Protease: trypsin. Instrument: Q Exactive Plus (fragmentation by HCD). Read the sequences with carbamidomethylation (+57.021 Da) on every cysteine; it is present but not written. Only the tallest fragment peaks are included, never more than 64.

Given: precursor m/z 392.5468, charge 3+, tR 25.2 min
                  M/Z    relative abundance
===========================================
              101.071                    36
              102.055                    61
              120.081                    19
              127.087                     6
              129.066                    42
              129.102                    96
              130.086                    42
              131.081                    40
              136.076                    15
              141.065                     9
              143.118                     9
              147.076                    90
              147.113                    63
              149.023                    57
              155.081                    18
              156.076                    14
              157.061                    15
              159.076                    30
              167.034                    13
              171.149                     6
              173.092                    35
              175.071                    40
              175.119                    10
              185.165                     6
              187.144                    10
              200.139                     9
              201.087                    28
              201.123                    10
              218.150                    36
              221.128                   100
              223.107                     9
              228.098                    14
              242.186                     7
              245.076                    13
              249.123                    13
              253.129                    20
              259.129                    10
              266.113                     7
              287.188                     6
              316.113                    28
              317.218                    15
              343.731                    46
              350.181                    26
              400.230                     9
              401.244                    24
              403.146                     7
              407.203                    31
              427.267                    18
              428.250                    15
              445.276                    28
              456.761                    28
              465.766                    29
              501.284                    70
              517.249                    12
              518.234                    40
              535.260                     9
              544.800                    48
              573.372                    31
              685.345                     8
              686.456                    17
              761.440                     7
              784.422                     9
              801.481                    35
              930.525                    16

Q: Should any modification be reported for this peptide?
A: No, none.

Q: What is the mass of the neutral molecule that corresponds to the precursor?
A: The expression (m/z − 1.00728) × 3 evaluates to 1174.619 Da.

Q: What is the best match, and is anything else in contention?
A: SSAEDLKQVAK
Assignment confidence: 99%
Alternatives: none

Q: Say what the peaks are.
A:
imm. Q: 101.07
imm. E: 102.06
y1-H2O: 129.10
y1-NH3: 130.09
SA-CO internal: 131.08
SA-H2O internal: 141.07
a2: 147.08
y1: 147.11
b2-H2O: 157.06
SA internal: 159.08
AE-CO internal: 173.09
b2: 175.07
y2-H2O: 200.14
AE internal: 201.09
y2-NH3: 201.12
y2: 218.15
b3-H2O: 228.10
LK internal: 242.19
ED internal: 245.08
y5^2: 287.19
AED internal: 316.11
y3: 317.22
y6^2: 343.73
y7^2: 401.24
SAED internal: 403.15
y4-H2O: 427.27
y4-NH3: 428.25
y4: 445.28
y8-H2O^2: 456.76
y8^2: 465.77
y9^2: 501.28
y10^2: 544.80
y5: 573.37
y6: 686.46
y7: 801.48
y8: 930.53

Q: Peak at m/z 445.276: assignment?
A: Ion y4 is the peak at m/z 445.276: the last 4 residues (QVAK), charge 1+.